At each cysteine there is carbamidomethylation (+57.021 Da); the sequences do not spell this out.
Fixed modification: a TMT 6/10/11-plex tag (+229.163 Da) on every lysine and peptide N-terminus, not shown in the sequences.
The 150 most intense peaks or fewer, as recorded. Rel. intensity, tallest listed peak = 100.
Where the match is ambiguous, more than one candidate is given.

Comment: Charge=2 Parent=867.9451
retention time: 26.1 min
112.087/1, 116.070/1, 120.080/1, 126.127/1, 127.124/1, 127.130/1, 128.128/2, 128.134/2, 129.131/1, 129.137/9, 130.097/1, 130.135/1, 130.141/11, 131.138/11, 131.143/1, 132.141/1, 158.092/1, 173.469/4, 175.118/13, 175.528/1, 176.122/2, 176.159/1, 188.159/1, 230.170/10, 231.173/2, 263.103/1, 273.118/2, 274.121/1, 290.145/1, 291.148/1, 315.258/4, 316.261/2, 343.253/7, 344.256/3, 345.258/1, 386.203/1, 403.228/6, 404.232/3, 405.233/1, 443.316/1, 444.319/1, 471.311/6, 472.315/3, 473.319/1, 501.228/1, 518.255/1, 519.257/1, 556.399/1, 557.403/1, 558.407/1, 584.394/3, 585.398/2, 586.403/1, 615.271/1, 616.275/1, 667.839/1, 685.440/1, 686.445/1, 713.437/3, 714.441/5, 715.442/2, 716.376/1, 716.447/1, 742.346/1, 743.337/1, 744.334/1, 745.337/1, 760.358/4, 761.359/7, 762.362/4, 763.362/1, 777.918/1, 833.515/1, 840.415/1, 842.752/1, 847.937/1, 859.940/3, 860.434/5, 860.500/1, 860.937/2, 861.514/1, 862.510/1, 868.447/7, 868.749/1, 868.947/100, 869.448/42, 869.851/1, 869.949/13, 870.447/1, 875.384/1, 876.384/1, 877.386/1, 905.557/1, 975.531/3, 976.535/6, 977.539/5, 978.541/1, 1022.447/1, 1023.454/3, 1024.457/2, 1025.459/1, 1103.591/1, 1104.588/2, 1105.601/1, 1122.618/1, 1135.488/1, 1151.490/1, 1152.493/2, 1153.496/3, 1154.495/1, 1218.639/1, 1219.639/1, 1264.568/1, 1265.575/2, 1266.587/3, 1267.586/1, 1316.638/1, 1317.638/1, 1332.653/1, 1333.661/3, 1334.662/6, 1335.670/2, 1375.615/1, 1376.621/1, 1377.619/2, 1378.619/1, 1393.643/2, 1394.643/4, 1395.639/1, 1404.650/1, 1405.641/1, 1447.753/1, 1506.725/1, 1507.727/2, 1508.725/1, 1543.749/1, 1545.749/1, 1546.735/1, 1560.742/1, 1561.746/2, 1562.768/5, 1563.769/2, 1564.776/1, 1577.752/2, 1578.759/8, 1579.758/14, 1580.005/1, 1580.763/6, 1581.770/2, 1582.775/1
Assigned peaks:
175.12: y_1 +R
290.15: y_2 +D
403.23: y_3 +I
518.26: y_4 +D
760.36: y_6 +QN
875.38: y_7 +D
1022.45: y_8 +F
1151.49: y_9 +E
1264.57: y_10 +L
343.25: b_1 +L
471.31: b_2 +Q
584.39: b_3 +L
713.44: b_4 +E
860.50: b_5 +F
975.53: b_6 +D
1103.59: b_7 +Q
1332.65: b_9 +ND
158.09: y_1-17
273.12: y_2-17
386.20: y_3-17
501.23: y_4-17
615.27: y_5-17
742.35: y_6-18
1375.62: y_11-17
1543.75: b_11-17
315.26: a_1
443.32: a_2
556.40: a_3
685.44: a_4
112.09: immonium R-17
120.08: immonium F
230.17: cleaved tag
126.13: reporter ion
127.12: reporter ion
127.13: reporter ion
128.13: reporter ion
128.13: reporter ion
129.13: reporter ion
129.14: reporter ion
130.14: reporter ion
130.14: reporter ion
131.14: reporter ion
131.14: reporter ion
132.14: reporter ion 13C
176.12: y_1 13C
231.17: cleaved tag 13C
274.12: y_2-17 13C
291.15: y_2 13C
316.26: a_1 13C
344.26: b_1 13C
345.26: b_1 13C2
404.23: y_3 13C
405.23: y_3 13C2
444.32: a_2 13C
472.32: b_2 13C
473.32: b_2 13C2
519.26: y_4 13C
557.40: a_3 13C
558.41: a_3 13C2
616.28: y_5-17 13C
Sequences that fit:
1. LQLEFDQNDIDR (0.99)
Mods: only the fixed ones | Calculated mass: 1733.8787 Da | Backbone bonds with an ion: 11 of 11 | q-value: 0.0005 | Taxon: Chaetomium thermophilum | Precursor neutral mass: 1733.876 Da | Stretches of unproven order: none

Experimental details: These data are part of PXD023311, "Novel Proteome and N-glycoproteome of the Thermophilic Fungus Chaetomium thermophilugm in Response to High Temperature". Sampled organism(s): Thermochaetoides thermophila. Enzymatic digestion was performed using trypsin. Which instrument and fragmentation? Q Exactive Plus and HCD.